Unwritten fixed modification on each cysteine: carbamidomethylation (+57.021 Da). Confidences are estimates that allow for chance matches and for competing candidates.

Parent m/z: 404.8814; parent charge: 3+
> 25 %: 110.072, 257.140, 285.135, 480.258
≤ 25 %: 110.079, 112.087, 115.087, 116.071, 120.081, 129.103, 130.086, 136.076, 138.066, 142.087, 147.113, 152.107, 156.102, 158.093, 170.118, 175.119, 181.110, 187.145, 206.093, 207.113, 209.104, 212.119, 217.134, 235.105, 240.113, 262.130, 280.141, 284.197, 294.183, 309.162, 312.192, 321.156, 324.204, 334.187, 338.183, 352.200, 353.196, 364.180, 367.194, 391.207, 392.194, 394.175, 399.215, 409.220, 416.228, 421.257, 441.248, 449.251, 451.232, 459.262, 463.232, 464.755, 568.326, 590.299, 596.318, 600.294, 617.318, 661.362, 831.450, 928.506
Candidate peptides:
1) HFPK[hydroxyisobutyryl]HAAYR, 90%
Elemental formula: C57H81N17O13; Precursor mass error: +2.0 ppm; Matched intensity: 78%; Bond coverage: 7 of 8; From protein: NADH dehydrogenase [ubiquinone] 1 alpha subcomplex subunit 5 (Ndufa5, Q9CPP6); Neutral mass: 1211.622 Da; Order taken from the database: H1-F2
Fragment matches: {"110.07": "H immonium", "112.09": "R-NH3 immonium", "120.08": "F immonium", "136.08": "Y immonium", "158.09": "y1-NH3+", "175.12": "y1+", "181.11": "int HA-CO", "209.10": "int HA", "257.14": "a2+", "280.14": "int HAA", "284.20": "int PK[hydroxyisobutyryl]-CO", "285.14": "b2+", "309.16": "y5++", "312.19": "int PK[hydroxyisobutyryl]", "321.16": "y2-NH3+", "324.20": "int K[hydroxyisobutyryl]H-CO", "338.18": "y2+", "352.20": "int K[hydroxyisobutyryl]H", "364.18": "b3-H2O+", "367.19": "b5++", "391.21": "y3-H2O+", "392.19": "y3-NH3+", "409.22": "y3+", "416.23": "y6++", "449.25": "int PK[hydroxyisobutyryl]H", "459.26": "int FPK[hydroxyisobutyryl]", "463.23": "y4-NH3+", "464.76": "y7++", "480.26": "y4+", "568.33": "a4+", "596.32": "b4+", "600.29": "y5-NH3+", "617.32": "y5+", "831.45": "y6+", "928.51": "y7+"}

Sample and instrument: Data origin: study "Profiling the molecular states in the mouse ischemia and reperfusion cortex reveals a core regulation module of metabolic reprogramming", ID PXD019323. Organism of origin: Mus musculus. Enzyme used for proteolysis: trypsin. Recorded with HCD fragmentation (instrument: Q Exactive Plus).